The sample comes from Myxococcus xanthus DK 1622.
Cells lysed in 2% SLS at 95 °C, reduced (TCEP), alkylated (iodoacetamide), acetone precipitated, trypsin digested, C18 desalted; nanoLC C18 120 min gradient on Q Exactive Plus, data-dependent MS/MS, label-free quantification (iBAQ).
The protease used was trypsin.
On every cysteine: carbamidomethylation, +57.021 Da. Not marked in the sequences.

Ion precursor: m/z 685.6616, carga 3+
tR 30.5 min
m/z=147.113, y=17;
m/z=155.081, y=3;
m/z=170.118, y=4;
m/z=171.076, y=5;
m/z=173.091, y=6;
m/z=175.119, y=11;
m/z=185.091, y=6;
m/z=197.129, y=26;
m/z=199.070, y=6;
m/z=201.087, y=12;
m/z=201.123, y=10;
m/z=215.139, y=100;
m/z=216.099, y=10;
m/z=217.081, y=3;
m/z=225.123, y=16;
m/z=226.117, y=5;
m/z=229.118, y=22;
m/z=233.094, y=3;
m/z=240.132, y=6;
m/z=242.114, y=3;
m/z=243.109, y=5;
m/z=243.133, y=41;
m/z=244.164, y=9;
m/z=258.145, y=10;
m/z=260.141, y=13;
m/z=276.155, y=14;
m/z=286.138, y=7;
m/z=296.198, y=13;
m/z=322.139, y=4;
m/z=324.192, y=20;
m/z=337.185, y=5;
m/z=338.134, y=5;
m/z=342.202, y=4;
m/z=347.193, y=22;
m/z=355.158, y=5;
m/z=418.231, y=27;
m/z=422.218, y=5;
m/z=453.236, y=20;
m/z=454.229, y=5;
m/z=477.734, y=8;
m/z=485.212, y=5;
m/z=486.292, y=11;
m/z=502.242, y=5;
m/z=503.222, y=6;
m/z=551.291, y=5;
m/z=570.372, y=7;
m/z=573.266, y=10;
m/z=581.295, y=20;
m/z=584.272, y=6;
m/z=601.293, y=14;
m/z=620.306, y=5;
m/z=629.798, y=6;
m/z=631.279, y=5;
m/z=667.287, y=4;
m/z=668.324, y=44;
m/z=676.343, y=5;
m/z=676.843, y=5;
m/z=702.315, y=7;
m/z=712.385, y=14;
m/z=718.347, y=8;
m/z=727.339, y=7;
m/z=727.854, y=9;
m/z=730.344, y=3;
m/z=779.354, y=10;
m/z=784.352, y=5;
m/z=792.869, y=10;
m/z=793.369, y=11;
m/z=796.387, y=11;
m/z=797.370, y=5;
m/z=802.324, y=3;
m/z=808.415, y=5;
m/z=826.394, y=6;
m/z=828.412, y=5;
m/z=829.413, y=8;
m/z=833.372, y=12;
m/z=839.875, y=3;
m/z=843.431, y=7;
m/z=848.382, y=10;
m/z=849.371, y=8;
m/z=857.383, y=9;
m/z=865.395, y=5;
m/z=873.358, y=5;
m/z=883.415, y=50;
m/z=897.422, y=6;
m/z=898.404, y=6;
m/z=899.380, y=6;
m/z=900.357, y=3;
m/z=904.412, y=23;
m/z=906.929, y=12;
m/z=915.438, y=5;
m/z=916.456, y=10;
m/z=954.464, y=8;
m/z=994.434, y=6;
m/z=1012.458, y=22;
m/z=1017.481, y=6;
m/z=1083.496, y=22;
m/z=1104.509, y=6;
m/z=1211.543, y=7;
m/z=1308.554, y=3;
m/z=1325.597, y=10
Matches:
1) ELVEMKNQAESQSYAAEK: 0.99
Modifications: none
Chemical formula: C86H139N23O33S
Calculated mass: 2053.9626 Da
Precursor mass error: +0.2 ppm
Intensity explained: 63%
Bonds covered: 15 of 17
Protein match: Chaperone protein DnaK (dnaK, A0AAE6KSK2)
Residues: 524-541
Organism: Myxococcus xanthus
Neutral mass: 2053.963 Da
Residues whose order the peaks leave open: E1-L2, M5-K6
Assignments:
- 147.113: y1
- 276.155: y2
- 347.193: y3
- 418.231: y4
- 581.295: y5
- 668.324: y6
- 796.387: y7
- 883.415: y8
- 1012.458: y9
- 1083.496: y10
- 1211.543: y11
- 1325.597: y12
- 792.869: y14^2
- 857.383: y15^2
- 906.929: y16^2
- 243.133: b2
- 342.202: b3
- 258.145: y2-H2O
- 779.354: y7-NH3
- 718.347: y13-H2O^2
- 784.352: y14-NH3^2
- 848.382: y15-H2O^2
- 898.404: y16-NH3^2
- 225.123: b2-H2O
- 324.192: b3-H2O
- 453.236: b4-H2O
- 584.272: b5-H2O
- 954.464: b8-H2O
- 477.734: b8-H2O^2
- 215.139: a2
- 173.091: int AE-CO
- 199.070: int ES-H2O
- 201.087: int AE
- 201.123: int VE-CO
- 216.099: int SQ
- 217.081: int ES
- 229.118: int VE
- 243.109: int NQ
- 260.141: int MK
- 322.139: int SYA
- 502.242: int MKNQ
- 793.369: y14^2+i